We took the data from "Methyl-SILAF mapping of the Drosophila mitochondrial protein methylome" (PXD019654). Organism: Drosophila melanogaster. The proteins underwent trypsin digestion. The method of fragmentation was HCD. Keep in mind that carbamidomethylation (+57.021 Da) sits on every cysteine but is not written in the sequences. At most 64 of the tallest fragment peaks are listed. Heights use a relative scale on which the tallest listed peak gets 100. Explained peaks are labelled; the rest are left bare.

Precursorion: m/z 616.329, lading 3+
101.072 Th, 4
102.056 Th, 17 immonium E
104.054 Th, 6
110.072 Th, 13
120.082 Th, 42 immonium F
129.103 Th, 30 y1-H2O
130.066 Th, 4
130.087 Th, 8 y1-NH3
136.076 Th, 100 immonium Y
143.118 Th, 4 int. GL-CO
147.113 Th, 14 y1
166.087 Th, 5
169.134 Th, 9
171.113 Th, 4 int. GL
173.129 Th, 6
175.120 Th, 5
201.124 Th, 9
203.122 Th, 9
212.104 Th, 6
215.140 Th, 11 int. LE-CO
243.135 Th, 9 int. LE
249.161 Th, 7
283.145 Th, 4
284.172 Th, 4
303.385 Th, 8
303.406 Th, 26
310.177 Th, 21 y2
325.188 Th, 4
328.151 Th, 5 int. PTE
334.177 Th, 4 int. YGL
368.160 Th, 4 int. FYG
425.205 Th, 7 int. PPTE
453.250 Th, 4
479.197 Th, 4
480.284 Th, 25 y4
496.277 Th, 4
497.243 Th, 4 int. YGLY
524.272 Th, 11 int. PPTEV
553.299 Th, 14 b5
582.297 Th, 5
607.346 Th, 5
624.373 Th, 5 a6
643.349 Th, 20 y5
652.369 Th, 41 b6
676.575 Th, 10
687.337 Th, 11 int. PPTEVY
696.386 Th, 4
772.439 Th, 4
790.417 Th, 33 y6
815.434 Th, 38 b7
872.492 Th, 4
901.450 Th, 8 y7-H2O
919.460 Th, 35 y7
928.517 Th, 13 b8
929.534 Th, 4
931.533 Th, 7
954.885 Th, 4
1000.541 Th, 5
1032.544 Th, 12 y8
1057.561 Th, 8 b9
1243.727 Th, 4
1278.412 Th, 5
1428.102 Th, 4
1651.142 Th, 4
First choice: KPPTEVYLEFYGLYK
Probability: 99%
Modified residues: none; Elemental formula: C91H131N17O24; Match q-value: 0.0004; Protein: Acyl-CoA binding protein 5 (Acbp5, Q9VSP9); Protein's organism: Drosophila melanogaster